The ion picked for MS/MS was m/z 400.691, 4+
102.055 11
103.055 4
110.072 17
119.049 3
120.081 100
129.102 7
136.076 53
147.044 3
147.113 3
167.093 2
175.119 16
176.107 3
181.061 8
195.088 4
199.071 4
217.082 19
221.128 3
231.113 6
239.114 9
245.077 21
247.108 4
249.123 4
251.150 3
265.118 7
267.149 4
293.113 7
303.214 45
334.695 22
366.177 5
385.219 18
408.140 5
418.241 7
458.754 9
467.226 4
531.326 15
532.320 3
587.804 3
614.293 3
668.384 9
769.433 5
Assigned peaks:
imm(F) 120.081
imm(Y) 136.076
y2+ 303.214
y5++ 334.695
b2+ 245.077
a2+ 217.082
y6++ 385.219
imm(H) 110.072
y1+ 175.119
y4+ 531.326
imm(E) 102.055
int. TH 239.114
y7++ 458.754
y5+ 668.384
y3+ 418.241
int. EY-CO 265.118
int. EY 293.113
int. FT-H2O 231.113
b3+ 408.140
y6+ 769.433
int. HLD 366.177
int. FT 249.123
int. THLD 467.226
int. FT-CO 221.128
int. HL 251.150
y9-H2O++ 587.804
Candidate: DEYEFFTHLDKR
Estimated probability: 99%
Lower-ranked matches: nothing close
Theoretical neutral mass: 1598.7365 Da
Cleavages seen: 9 of 11
Species: Homo sapiens
Precursor neutral mass: 1598.735 Da
Order not fixed by the main ion series: D1-E2, E4-F5

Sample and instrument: The sample was obtained from Homo sapiens. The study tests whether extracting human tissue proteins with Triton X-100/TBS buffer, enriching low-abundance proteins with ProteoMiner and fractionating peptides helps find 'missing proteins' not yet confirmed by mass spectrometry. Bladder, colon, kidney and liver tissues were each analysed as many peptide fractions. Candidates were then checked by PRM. Experimental condition: material: liver tissue; method: LC-MS/MS, Q Exactive HF. Proteins were proteolysed with trypsin. MS2 fragmentation method: HCD.